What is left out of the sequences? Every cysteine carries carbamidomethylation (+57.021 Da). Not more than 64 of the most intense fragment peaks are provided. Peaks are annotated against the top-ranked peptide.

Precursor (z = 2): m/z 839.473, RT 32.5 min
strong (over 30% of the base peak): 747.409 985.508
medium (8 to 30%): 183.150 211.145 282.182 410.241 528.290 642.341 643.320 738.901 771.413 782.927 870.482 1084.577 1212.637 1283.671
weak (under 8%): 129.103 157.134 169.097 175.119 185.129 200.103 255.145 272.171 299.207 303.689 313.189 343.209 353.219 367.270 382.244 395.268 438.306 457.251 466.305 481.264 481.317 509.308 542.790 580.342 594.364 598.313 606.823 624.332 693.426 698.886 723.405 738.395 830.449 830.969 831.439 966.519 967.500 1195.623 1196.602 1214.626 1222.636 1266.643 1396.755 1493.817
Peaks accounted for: a2 (157.134) | AP internal (169.097) | y1 (175.119) | PL-CO internal (183.150) | b2 (185.129) | AQ internal (200.103) | PL internal (211.145) | y2-NH3 (255.145) | y2 (272.171) | b3 (282.182) | LAQ internal (313.189) | y3 (343.209) | APLA internal (353.219) | a4 (367.270) | b4 (395.268) | PLAQ internal (410.241) | a5 (438.306) | y4 (457.251) | b5 (466.305) | b10-H2O^2+ (509.308) | y5 (528.290) | y10^2+ (542.790) | b6 (594.364) | y11-NH3^2+ (598.313) | y11^2+ (606.823) | PLAQVD internal (624.332) | y12^2+ (642.341) | y6 (643.320) | b7 (693.426) | y13^2+ (698.886) | y14-H2O^2+ (738.395) | y14-NH3^2+ (738.901) | y14^2+ (747.409) | y7 (771.413) | y15^2+ (782.927) | y8 (870.482) | y9-H2O (967.500) | y9 (985.508) | y10 (1084.577) | y11-NH3 (1195.623) | y11 (1212.637) | y12-NH3 (1266.643) | y12 (1283.671) | y13 (1396.755) | y14 (1493.817)
ID: IAPLAQVDVKDANAPR (99%)
Modifications: none
Molecular formula: C73H124N22O23
Backbone bonds with an ion: 15 of 15
Neutral mass: 1676.931 Da
Residues whose order the peaks leave open: none

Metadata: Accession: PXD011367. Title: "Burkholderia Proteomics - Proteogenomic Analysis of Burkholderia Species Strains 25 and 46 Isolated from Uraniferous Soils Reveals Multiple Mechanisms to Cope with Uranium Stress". Material from Burkholderia sp. H5.7(2011) was analysed. Sample details: strain: SRS-46; genome: SAMN08567954; material: cells; treatment: uranyl nitrate; dose: 1000 µM uranium; time: 1 day; medium: 4 M medium with 0.04% yeast extract. Peptides were produced with trypsin as the protease. Spectrometer: Q Exactive.